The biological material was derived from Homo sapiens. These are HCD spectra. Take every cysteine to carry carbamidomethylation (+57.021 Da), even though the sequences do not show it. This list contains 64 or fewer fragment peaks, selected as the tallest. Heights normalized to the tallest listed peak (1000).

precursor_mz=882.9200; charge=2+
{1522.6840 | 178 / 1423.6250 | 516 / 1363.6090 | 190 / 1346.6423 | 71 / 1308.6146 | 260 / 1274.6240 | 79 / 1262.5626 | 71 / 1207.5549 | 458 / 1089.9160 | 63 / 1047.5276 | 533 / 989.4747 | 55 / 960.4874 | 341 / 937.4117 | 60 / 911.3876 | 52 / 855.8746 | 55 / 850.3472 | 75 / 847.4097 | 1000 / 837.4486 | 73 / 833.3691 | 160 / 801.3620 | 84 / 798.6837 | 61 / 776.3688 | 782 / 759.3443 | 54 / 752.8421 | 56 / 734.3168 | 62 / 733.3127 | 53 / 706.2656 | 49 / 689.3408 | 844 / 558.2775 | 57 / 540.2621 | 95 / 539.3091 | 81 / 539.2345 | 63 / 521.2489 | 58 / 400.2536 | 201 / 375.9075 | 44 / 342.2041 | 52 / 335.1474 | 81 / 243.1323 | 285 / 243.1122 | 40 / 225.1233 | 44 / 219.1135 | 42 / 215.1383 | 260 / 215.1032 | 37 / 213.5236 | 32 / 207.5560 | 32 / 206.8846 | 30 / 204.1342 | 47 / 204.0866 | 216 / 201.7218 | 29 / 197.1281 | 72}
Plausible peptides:
1. EIVDTCSLASPASVCR (high)
Mods: only the fixed ones
Molecular formula: C71H121N21O27S2
Calculated mass: 1763.8182 Da
Mass error: +4.1 ppm
Bond coverage: 11 of 15
Protein: Leukotriene A-4 hydrolase (LTA4H, P09960)
Protein's organism: Homo sapiens
Fragment ions:
215.1032  VD internal
215.1383  a2
225.1233  b2-H2O
243.1323  b2
335.1474  y2
342.2041  b3
521.2489  y4
540.2621  b5-H2O
558.2775  b5
689.3408  y6
752.8421  y14-H2O++
759.3443  y7-NH3
776.3688  y7
847.4097  y8
960.4874  y9
989.4747  b9
1047.5276  y10
1207.5549  y11
1308.6146  y12
1423.6250  y13
1522.6840  y14